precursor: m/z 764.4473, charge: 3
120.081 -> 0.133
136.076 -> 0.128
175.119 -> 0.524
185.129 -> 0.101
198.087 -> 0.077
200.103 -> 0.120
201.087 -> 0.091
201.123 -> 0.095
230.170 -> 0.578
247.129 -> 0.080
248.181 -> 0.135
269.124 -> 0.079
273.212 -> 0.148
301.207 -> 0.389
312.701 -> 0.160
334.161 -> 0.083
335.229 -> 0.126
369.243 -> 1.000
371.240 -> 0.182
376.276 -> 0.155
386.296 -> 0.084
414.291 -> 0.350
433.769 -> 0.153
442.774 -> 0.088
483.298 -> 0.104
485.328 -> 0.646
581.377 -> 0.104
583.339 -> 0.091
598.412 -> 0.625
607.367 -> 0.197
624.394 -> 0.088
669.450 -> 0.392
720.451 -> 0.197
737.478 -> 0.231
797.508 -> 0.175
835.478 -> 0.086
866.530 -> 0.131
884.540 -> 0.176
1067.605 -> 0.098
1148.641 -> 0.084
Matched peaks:
175.119	y1+ +R
371.240	y3+ +PV
624.394	y5+ +PR
312.701	y5++
737.478	y6+ +L
369.243	y6++
483.298	y8++ +LD
583.339	y10++ +AE
301.207	b1+ +[TMT6plex]-A
414.291	b2+ +I
485.328	b3+ +A
598.412	b4+ +I
669.450	b5+ +A
797.508	b6+ +Q
884.540	b7+ +S
607.367	y5-NH3+
720.451	y6-NH3+
835.478	y7-NH3+
1148.641	y10-NH3+
866.530	b7-H2O+
273.212	a1+
386.296	a2+
185.129	IA internal
200.103	AQ internal
201.087	EA internal
201.123	SL internal
230.170	whole tag
Peptide: [TMT6plex]-AIAIAQSLEAELDLPRPVR [near certain]
Modified residues: a TMT 6/10/11-plex tag on the N-terminus; Calculated mass: 2290.3212 Da; Intensity explained: 83%; Cleavages seen: 13 of 18; Protein: Ferredoxin--nitrite reductase (nirA, P39661); Position in protein: 413-431; Taxon: Synechococcus elongatus

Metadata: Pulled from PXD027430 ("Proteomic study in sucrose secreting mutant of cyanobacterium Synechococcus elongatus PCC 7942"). Sample species: Synechococcus elongatus PCC 7942 = FACHB-805. Experimental condition: strain: PCC 7942. Digestion protease: trypsin. The instrument used was Q Exactive HF.